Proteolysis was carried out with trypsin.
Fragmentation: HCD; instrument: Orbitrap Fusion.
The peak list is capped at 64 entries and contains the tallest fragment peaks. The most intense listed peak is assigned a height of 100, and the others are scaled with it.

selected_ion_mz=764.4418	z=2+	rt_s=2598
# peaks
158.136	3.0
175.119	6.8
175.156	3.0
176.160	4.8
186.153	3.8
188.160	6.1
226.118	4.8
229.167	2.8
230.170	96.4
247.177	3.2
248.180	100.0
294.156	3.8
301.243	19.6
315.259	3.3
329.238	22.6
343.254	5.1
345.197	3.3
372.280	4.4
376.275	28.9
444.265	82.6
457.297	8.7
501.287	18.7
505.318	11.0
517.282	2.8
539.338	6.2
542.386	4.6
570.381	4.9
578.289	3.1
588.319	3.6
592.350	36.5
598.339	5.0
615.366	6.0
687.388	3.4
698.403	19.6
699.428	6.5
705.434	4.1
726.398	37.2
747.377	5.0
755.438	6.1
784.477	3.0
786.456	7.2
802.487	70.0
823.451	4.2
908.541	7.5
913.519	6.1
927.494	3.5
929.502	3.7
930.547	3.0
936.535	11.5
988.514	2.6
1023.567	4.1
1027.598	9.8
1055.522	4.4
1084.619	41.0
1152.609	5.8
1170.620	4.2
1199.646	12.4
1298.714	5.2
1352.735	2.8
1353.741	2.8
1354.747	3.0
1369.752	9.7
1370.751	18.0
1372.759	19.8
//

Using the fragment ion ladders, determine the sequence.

The neutral mass calculated from the precursor m/z 764.4418 and charge 2+ is 1526.869 Da.

y ions: C-terminus first, starting mass water plus a proton (19.018):
y1 376.275: +357.257 = K(+229.16)
y2 505.318: +129.043 = E
y3 592.350: +87.032 = S
y4 705.434: +113.084 = L/I
y5 802.487: +97.053 = P
y6 930.547: +128.060 = Q
y7 1027.598: +97.051 = P
y8 1084.619: +57.021 = G
y9 1199.646: +115.027 = D
Last y ion to whole peptide (MH+): 328.23 = V with the terminal +229.16

b ladder from the N-terminus, baseline proton = 1.007:
b1 329.238: +328.231 = V with the terminal +229.16
b2 444.265: +115.027 = D
b3 501.287: +57.022 = G
b4 598.339: +97.052 = P
b5 726.398: +128.059 = Q
b6 823.451: +97.053 = P
b7 936.535: +113.084 = L/I
b8 1023.567: +87.032 = S
b9 1152.609: +129.042 = E
Step from the last b ion to MH+ less water: 357.26 = K(+229.16)

The peptide assignment is (+229.16)-VDGPQPISEK(+229.16), for which the calculated mass is 1526.871 Da. The masses do not tell L from I, so that choice is not read from the ladders.

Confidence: high, 99%
Fragment ions: 226.118 internal PQ; 230.170 whole tag; 301.243 a1; 329.238 b1; 376.275 y1; 444.265 b2; 501.287 b3; 505.318 y2; 592.350 y3; 598.339 b4; 698.403 a5; 705.434 y4; 726.398 b5; 755.438 precursor-H2O++; 784.477 y5-H2O; 802.487 y5; 823.451 b6; 908.541 a7; 913.519 y6-NH3; 930.547 y6; 936.535 b7; 1023.567 b8; 1027.598 y7; 1084.619 y8; 1152.609 b9; 1199.646 y9
Probable co-eluting peptide: (+229.16)-TGEAVVSDYK(+229.16) (2+), giving 517.282 b3; 539.338 y2; 588.319 b4; 687.388 b5; 786.456 b6; 988.514 b8